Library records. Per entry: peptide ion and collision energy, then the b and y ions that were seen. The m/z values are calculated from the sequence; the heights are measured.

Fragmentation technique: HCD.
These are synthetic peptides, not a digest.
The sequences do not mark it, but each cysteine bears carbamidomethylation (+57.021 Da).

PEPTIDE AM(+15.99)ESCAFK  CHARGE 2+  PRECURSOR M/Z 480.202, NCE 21
147.113; 8 [y1],
219.080; 30 [b2],
294.181; 7 [y2],
348.122; 9 [b3],
365.218; 3 [y3],
371.165; 1 [y6(2+)],
435.154; 1 [b4],
444.683; 36 [y7(2+)],
525.249; 4 [y4],
612.281; 22 [y5],
666.222; 3 [b6],
741.324; 100 [y6],
813.291; 4 [b7],
888.359; 3 [y7]

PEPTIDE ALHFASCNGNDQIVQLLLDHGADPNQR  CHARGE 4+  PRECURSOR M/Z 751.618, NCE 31
175.119; 11 [y1],
185.128; 14 [b2],
314.166; 10 [b6(2+)],
322.187; 19 [b3],
447.712; 9 [y8(2+)],
469.256; 10 [b4],
479.714; 6 [b9(2+)],
505.226; 6 [y9(2+)],
514.273; 100 [y4],
540.293; 16 [b5],
561.768; 5 [y10(2+)],
594.249; 11 [b11(2+)],
618.310; 15 [y11(2+)],
627.325; 14 [b6],
629.300; 9 [y5],
674.852; 13 [y12(2+)],
700.337; 6 [y6],
738.881; 16 [y13(2+)],
757.359; 19 [y7],
787.356; 7 [b7],
788.416; 40 [y14(2+)],
844.958; 10 [y15(2+)],
894.418; 17 [y8],
908.987; 4 [y16(2+)],
958.420; 6 [b9],
1009.445; 12 [y9],
1072.463; 5 [b10],
1122.529; 8 [y10],
1187.490; 4 [b11],
1235.613; 5 [y11],
1315.548; 5 [b12],
1348.697; 3 [y12]

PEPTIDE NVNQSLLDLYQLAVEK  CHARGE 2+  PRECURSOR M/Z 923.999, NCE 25
147.113; 6 [y1],
214.119; 37 [b2],
276.155; 24 [y2],
328.162; 14 [b3],
375.224; 28 [y3],
446.261; 32 [y4],
456.220; 25 [b4],
543.252; 20 [b5],
559.345; 17 [y5],
656.336; 22 [b6],
687.404; 25 [y6],
760.422; 5 [y13(2+)],
769.420; 18 [b7],
817.443; 39 [y14(2+)],
850.467; 43 [y7],
866.978; 3 [y15(2+)],
884.447; 8 [b8],
963.551; 25 [y8],
997.531; 8 [b9],
1078.578; 91 [y9],
1160.595; 8 [b10],
1191.662; 100 [y10],
1288.653; 5 [b11],
1304.746; 48 [y11],
1391.778; 75 [y12],
1401.737; 8 [b12],
1472.774; 8 [b13],
1519.837; 21 [y13],
1571.843; 5 [b14],
1633.880; 26 [y14],
1700.885; 1 [b15]

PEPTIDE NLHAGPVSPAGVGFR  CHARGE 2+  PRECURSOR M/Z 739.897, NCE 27
175.119; 2 [y1],
228.134; 1 [b2],
322.187; 1 [y2],
365.193; 41 [b3],
379.209; 2 [y3],
436.230; 31 [b4],
437.233; 4 [b9(2+)],
493.252; 19 [b5],
626.333; 100 [y13(2+)],
682.875; 7 [y14(2+)],
689.373; 4 [b7],
703.389; 11 [y7],
776.405; 1 [b8],
790.421; 8 [y8],
986.542; 34 [y10],
1043.563; 71 [y11],
1114.600; 52 [y12],
1251.659; 4 [y13]

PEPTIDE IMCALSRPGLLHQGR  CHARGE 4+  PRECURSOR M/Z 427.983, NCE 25
175.119; 4 [y1],
232.140; 2 [y2],
245.132; 8 [b2],
249.133; 7 [y4(2+)],
293.172; 1 [y8(3+)],
305.675; 2 [y5(2+)],
360.199; 8 [y3],
362.217; 1 [y6(2+)],
374.216; 2 [y10(3+)],
390.727; 1 [y7(2+)],
405.162; 1 [b3],
411.911; 6 [y11(3+)],
435.590; 15 [y12(3+)],
439.254; 3 [y8(2+)],
476.200; 1 [b4],
488.933; 100 [y13(3+)],
493.749; 1 [b9(2+)],
497.258; 11 [y4],
517.304; 2 [y9(2+)],
532.613; 46 [y14(3+)],
550.291; 1 [b10(2+)],
560.820; 29 [y10(2+)],
610.342; 3 [y5],
617.362; 69 [y11(2+)],
652.881; 87 [y12(2+)],
732.896; 38 [y13(2+)],
877.500; 2 [y8],
986.491; 1 [b9]

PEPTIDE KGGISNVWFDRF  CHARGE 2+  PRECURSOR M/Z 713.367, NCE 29
166.086; 11 [y1],
186.124; 15 [b2],
243.145; 8 [b3],
322.187; 69 [y2],
356.229; 35 [b4],
437.214; 20 [y3],
443.261; 12 [b5],
557.304; 12 [b6],
584.283; 40 [y4],
630.828; 37 [b11(2+)],
656.373; 29 [b7],
770.362; 100 [y5],
842.452; 17 [b8],
869.430; 39 [y6],
983.473; 34 [y7],
1070.505; 98 [y8],
1104.547; 24 [b10],
1183.589; 9 [y9],
1240.611; 22 [y10],
1297.632; 83 [y11]

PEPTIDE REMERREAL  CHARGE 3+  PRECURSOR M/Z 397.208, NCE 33
132.102; 67 [y1],
203.139; 19 [y2],
286.151; 74 [b2],
322.696; 71 [y5(2+)],
417.191; 46 [b3],
429.722; 21 [b6(2+)],
452.737; 38 [y7(2+)],
488.283; 28 [y4],
517.258; 100 [y8(2+)],
546.234; 53 [b4]